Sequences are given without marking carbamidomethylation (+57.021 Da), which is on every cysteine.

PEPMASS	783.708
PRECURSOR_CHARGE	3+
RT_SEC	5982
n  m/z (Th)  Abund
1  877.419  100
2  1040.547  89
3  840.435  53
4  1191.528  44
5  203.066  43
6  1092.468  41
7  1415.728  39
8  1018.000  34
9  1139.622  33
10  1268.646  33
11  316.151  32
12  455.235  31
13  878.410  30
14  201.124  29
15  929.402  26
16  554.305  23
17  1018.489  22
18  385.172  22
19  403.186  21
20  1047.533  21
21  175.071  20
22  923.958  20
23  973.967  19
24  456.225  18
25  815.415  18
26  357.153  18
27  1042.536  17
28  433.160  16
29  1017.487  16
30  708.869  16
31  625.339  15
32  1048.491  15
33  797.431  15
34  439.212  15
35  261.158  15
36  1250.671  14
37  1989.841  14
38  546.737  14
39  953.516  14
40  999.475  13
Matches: {"SDLSTSEDVFEVSLSQAVGHGGK": "confident"}
Monoisotopic mass: 2348.1132 Da
Matched intensity: 53%
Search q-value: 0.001
Protein's organism: Ramazzottius varieornatus
Order not shown by the fragments: S1-D2, T5-E7, D8-V9, S15-Q16, G19-H20, G21-K23
What each peak is: 261.158 y3 | 455.235 y5 | 554.305 y6 | 625.339 y7 | 840.435 y9 | 953.516 y10 | 1040.547 y11 | 1139.622 y12 | 1268.646 y13 | 1415.728 y14 | 815.415 y16 2+ | 973.967 y19 2+ | 1017.487 y20 2+ | 203.066 b2 | 316.151 b3 | 403.186 b4 | 1250.671 y13-H2O | 385.172 b4-H2O | 175.071 a2 | 201.124 internal-LS

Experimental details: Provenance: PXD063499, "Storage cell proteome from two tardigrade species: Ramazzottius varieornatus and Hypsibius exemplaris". Species listed for the study: Ramazzottius varieornatus and Hypsibius exemplaris. Sample conditions: material: storage cells; treatment: starved 48 h. Protease: trypsin. Instrument = Orbitrap Exploris 480; fragmentation = HCD.